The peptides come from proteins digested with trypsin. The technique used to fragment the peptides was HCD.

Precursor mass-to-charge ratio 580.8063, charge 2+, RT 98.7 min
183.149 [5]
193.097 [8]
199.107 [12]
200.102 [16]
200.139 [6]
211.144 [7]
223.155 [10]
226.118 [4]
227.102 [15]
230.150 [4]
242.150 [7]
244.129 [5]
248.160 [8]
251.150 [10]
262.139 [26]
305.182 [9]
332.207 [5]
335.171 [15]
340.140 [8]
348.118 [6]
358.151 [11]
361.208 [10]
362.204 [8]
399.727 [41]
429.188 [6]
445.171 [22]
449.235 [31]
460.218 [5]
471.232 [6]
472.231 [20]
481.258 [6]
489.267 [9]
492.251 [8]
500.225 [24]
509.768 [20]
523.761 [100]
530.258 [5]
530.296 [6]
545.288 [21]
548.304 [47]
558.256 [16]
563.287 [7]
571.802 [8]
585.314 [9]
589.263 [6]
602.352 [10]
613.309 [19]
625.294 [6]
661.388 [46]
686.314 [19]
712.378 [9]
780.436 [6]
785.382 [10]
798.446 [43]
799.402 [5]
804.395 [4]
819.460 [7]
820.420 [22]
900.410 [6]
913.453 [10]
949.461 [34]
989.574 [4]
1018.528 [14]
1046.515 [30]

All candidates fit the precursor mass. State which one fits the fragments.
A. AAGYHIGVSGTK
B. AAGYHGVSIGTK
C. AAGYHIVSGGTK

Chosen: C (AAGYHIVSGGTK). For the b and y ions, the match counts are 14 for A, 12 for B and 18 for C.

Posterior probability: 99%
Annotated peaks: 248.160 y2+, 305.182 y3+, 362.204 y4+, 449.235 y5+, 548.304 y6+, 661.388 y7+, 798.446 y8+, 399.727 y8++, 481.258 y9++, 1018.528 y10+, 509.768 y10++, 545.288 y11++, 200.102 b3+, 500.225 b5+, 613.309 b6+, 712.378 b7+, 799.402 b8+, 913.453 b10+, 230.150 y2-H2O+, 530.296 y6-H2O+, 780.436 y8-H2O+, 472.231 a5+, 585.314 a6+, 571.802 precursor-H2O++, 223.155 HI-CO internal, 226.118 VSG-H2O internal, 244.129 VSG internal, 251.150 HI internal, 358.151 GYH internal, 429.188 AGYH internal, 471.232 GYHI internal